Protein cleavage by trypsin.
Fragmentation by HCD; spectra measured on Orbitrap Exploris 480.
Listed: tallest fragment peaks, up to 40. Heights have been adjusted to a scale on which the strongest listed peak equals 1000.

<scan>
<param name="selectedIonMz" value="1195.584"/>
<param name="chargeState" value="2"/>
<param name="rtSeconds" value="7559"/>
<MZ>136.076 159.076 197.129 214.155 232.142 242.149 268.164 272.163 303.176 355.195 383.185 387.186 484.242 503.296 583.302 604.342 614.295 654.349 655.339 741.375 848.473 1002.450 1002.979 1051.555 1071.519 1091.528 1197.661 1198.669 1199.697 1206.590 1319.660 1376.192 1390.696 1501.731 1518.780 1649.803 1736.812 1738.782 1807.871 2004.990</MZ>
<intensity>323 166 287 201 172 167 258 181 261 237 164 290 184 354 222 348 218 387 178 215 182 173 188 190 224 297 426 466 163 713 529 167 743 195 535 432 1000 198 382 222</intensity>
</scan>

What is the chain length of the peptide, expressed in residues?
Residue count: 23.

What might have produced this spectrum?
SAIDPVASMQAIDNEMLTSLAGR, firm

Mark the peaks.
1736.81 y16
1390.70 y13
1206.59 y11
1518.78 y14
1319.66 y12
1649.80 y15
654.35 b7
1807.87 y17
503.30 y5
604.34 y6
387.19 b4
197.13 internal-PV
303.18 y3
268.16 internal-PVA
355.20 internal-PVAS
1071.52 b11
583.30 b6
614.30 internal-PVASMQ
741.38 b8
1501.73 y14-NH3
484.24 b5
848.47 y8
272.16 b3
232.14 y2
242.15 internal-LAG
159.08 b2

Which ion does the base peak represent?
At m/z 1736.812: y16, corresponding to the last 16 residues (SMQAIDNEMLTSLAGR), charge 1+.

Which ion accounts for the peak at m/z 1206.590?
You are looking at y11 at m/z 1206.590, which corresponds to the last 11 residues (DNEMLTSLAGR), charge 1+.

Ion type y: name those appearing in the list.
y2, y3, y5, y6, y8, y11, y12, y13, y14, y15, y16 and y17.